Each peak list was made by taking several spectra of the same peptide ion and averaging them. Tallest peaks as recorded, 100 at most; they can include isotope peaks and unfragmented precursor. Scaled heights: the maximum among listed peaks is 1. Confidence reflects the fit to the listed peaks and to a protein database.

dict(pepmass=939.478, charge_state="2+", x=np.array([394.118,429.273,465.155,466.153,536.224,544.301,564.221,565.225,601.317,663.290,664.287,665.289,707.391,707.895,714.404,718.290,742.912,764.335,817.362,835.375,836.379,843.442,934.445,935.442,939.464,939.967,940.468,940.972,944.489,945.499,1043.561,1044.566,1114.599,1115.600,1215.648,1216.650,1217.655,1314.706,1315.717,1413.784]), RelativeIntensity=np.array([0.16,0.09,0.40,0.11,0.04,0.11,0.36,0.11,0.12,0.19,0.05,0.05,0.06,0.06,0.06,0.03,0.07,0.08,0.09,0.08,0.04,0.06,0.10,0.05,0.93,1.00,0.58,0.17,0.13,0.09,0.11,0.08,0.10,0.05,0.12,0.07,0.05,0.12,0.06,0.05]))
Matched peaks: b3 394.118; y4 429.273; b4 465.155; b4 isotope 466.153; a5 536.224; y5 544.301; b5 564.221; b5 isotope 565.225; y6 601.317; b6 663.290; b6 isotope 664.287; y14++ 707.391; y14++ isotope 707.895; y7 714.404; y15++ 742.912; b7 764.335; b8-H2O 817.362; b8 835.375; b8 isotope 836.379; y8 843.442; b9 934.445; b9 isotope 935.442; prec++ 939.464; prec++ isotope 939.967; prec++ 2nd isotope 940.468; prec++ 3rd isotope 940.972; y9 944.489; y9 isotope 945.499; y10 1043.561; y10 isotope 1044.566; y11 1114.599; y11 isotope 1115.600; y12 1215.648; y12 isotope 1216.650; y12 2nd isotope 1217.655; y13 1314.706; y13 isotope 1315.717; y14 1413.784
Candidates, best first:
* DDYAVVTAVTELGN[+0.9840]GKPK | 0.99
PTMs: deamidation on N14; Calculated monoisotopic mass: 1876.9418 Da; Bond coverage: 12 of 17; Residues whose order the peaks leave open: D1-Y3, G15-K18

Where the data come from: Organism: Zea mays. The experiment used CID for fragmentation.